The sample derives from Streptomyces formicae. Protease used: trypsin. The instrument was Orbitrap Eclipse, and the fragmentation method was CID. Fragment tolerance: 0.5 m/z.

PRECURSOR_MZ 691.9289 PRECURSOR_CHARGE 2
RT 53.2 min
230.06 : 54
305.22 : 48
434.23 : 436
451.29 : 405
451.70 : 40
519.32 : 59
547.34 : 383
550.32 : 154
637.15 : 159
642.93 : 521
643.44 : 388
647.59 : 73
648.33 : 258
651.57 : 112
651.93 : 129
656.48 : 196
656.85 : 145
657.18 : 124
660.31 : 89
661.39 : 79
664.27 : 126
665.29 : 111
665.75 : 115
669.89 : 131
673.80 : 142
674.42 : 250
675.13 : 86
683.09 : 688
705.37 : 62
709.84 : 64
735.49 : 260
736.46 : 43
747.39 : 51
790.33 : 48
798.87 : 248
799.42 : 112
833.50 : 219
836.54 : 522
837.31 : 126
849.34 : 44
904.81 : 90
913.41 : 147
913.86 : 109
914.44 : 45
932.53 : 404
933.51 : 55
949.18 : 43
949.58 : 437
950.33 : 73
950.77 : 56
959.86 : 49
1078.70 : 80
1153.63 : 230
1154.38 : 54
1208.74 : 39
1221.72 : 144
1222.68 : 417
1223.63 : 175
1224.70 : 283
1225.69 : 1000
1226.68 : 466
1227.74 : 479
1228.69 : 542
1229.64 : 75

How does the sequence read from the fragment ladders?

The uncharged mass of the precursor at m/z 691.9289 (2+) is 1381.843 Da.

The y series goes from the C-terminus, and its starting value is water plus a proton (19.018):
y1 451.29: +432.27 = K(+304.21)
y2 550.32: +99.03 = V
y4 735.49: +185.17 = a gap that may be A + N, or G + Q (this step gives no order)
y5 836.54: +101.05 = T
y6 949.58: +113.04 = L/I
The gap from the last y ion to the whole peptide (MH+) is 433.27, which corresponds to E with the terminal +304.21

b fragments, read from the N-terminus, starting with one proton (1.007):
b1 434.23: +433.22 = E with the terminal +304.21
b2 547.34: +113.11 = L/I
b3 648.33: +100.99 = T
b4 705.37: +57.04 = G
b5 833.50: +128.13 = Q
b6 932.53: +99.03 = V
Remaining mass between the last b ion and MH+ - H2O: 432.31 = K(+304.21)

[+304.2071]-EITGQVK[+304.2071] is the matched peptide, and its calculated mass is 1381.843 Da. The masses do not tell L from I, so that choice is not read from the ladders.

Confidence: 0.99
Fragment ions: b1+ = 434.23, y1+ = 451.29, a2+ = 519.32, b2+ = 547.34, y2+ = 550.32, b3+ = 648.33, precursor-H2O++ = 683.09, b4+ = 705.37, y4+ = 735.49, y4+ isotope = 736.46, b5+ = 833.50, y5+ = 836.54, b6+ = 932.53, b6+ isotope = 933.51, y6+ = 949.58